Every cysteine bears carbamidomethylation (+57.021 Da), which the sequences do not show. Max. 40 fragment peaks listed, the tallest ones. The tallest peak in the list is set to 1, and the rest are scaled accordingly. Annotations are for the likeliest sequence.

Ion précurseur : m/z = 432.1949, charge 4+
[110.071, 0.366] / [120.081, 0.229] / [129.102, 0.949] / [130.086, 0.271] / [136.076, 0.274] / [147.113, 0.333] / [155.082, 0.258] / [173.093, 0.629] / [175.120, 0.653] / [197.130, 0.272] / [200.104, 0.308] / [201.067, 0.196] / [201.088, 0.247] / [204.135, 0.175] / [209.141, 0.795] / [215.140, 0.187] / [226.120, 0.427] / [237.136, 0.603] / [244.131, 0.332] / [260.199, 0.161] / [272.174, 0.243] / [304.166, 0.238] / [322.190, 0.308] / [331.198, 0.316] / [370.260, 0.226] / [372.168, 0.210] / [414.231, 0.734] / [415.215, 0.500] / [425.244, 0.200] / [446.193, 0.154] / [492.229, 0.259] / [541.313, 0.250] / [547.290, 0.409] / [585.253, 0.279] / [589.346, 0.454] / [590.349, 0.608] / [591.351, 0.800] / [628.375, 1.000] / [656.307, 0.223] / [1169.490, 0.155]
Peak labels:
- y1+ +K, 147.11
- y4+ +DRE, 547.29
- y9+, 1169.49
- b2+ +AE, 201.09
- y1-H2O+, 129.10
- y1-NH3+, 130.09
- a2+, 173.09
Sequences that fit:
1. AEIDKSDSDW(+31.99)DREK 35%
Measured neutral mass: 1724.750 Da

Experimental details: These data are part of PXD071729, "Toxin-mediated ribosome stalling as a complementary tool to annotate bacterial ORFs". Biological source: Mycobacterium tuberculosis H37Rv. Protease: trypsin. Analysis was carried out on Orbitrap Eclipse.